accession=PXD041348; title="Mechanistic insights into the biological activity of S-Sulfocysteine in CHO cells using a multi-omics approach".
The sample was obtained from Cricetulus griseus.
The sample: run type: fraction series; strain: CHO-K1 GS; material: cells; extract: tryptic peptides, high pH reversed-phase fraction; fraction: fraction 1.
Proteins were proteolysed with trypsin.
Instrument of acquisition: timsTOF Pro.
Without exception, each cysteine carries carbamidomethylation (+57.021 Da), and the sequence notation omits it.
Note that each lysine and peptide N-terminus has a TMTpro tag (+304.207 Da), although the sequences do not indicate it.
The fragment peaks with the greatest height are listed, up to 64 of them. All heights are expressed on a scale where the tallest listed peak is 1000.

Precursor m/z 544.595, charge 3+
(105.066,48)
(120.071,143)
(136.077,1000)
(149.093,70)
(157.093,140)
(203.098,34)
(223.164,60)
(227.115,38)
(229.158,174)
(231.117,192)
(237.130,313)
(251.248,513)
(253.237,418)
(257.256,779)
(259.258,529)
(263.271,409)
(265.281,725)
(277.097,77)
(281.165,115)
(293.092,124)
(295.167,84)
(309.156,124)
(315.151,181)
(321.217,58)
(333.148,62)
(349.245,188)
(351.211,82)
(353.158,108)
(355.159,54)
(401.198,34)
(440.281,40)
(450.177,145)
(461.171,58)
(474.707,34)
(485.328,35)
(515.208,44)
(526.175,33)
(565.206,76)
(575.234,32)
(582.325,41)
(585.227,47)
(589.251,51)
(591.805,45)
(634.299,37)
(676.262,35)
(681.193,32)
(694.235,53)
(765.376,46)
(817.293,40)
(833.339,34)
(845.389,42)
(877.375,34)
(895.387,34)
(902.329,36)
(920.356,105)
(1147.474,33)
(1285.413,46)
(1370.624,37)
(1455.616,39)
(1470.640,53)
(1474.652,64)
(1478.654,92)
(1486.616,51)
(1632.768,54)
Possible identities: {"YNISREDCDR": "90%"}
Modifications: only the fixed ones | Matched intensity: 18% | Measured neutral mass: 1630.763 Da | Order taken from the database: Y1-N2, I3-R5, C8-R10
Assignments: 136.077 [imm. Y], 440.281 [a1], 450.177 [y3], 565.206 [y4], 582.325 [b2], 591.805 [b7^2+], 694.235 [y5], 920.356 [y7-17], 1147.474 [y9-17]